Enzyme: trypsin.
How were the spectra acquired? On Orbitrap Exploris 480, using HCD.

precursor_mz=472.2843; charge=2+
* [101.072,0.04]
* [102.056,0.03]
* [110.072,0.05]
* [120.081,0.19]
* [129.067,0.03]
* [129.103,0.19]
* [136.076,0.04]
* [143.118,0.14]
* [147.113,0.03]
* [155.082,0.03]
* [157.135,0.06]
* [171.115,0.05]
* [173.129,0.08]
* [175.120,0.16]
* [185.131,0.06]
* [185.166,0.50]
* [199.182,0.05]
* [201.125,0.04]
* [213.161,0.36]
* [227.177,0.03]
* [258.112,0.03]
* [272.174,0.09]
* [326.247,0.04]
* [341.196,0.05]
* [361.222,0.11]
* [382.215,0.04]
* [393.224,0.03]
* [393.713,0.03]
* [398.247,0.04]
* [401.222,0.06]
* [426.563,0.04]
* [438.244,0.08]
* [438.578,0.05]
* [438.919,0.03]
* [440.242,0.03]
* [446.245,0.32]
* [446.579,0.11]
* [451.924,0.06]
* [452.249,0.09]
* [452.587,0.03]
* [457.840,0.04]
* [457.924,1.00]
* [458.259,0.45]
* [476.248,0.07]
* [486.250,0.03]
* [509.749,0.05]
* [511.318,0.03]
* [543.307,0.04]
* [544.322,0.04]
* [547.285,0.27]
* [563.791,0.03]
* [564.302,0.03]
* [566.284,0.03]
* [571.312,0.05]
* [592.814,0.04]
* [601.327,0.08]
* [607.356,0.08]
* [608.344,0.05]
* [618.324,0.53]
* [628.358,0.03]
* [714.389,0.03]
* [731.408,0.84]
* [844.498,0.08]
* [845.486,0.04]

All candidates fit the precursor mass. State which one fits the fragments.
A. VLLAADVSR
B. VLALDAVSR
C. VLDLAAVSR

Chosen: A (VLLAADVSR). b and y ion matches: 9 for A, 6 for B and 5 for C.

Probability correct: 99%
Assigned peaks: y1 (175.120), y3 (361.222), y4 (476.248), y5 (547.285), y6 (618.324), y7 (731.408), y8 (844.498), b2 (213.161), b3 (326.247), y7-NH3 (714.389), a2 (185.166), int. LA-CO (157.135), int. LA (185.131), int. LL-CO (199.182), int. LL (227.177), int. AAD (258.112)